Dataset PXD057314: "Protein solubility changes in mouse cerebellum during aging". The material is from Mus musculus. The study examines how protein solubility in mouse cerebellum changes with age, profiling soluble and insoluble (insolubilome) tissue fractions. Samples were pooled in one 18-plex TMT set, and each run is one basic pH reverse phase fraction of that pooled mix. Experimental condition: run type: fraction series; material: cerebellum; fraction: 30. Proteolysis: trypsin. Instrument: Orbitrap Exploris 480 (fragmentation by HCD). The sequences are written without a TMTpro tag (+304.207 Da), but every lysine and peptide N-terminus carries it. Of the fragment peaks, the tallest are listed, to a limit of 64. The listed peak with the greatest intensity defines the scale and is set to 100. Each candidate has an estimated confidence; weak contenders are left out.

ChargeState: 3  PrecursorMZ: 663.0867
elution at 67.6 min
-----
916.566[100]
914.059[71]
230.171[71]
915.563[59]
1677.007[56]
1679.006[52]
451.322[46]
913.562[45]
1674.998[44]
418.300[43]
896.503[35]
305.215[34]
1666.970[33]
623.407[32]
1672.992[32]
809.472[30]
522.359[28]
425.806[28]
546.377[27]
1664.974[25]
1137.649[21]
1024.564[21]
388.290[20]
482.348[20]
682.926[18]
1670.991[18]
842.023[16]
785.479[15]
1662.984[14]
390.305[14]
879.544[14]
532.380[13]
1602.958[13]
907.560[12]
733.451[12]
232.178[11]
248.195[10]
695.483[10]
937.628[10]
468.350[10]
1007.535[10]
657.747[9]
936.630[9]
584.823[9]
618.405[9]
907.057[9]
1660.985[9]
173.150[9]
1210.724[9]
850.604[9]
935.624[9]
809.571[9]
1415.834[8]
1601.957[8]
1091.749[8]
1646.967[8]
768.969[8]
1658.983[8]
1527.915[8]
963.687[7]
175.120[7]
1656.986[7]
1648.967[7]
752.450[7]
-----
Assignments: 451.32 is y1, 522.36 is y2, 623.41 is y3, 752.45 is y4, 809.47 is y5, 896.50 is y6, 1024.56 is y7, 1137.65 is y8, 785.48 is y9^2, 418.30 is b1, 850.60 is b2, 425.81 is b2^2, 963.69 is b3, 482.35 is b3^2, 1091.75 is b4, 546.38 is b4^2, 618.41 is b6^2, 682.93 is b7^2, 733.45 is b8^2, 768.97 is b9^2, 1007.54 is y7-NH3, 390.31 is a1, 305.22 is cleaved tag
Sequence: LKLQSGETAK
Certainty: 99%
Modified residues: only the fixed ones
Formula: C70[13C]21H158N16[15N]6O25
Calculated monoisotopic mass: 1986.2295 Da
Precursor neutral mass: 1986.238 Da
Residues the ladder does not order: none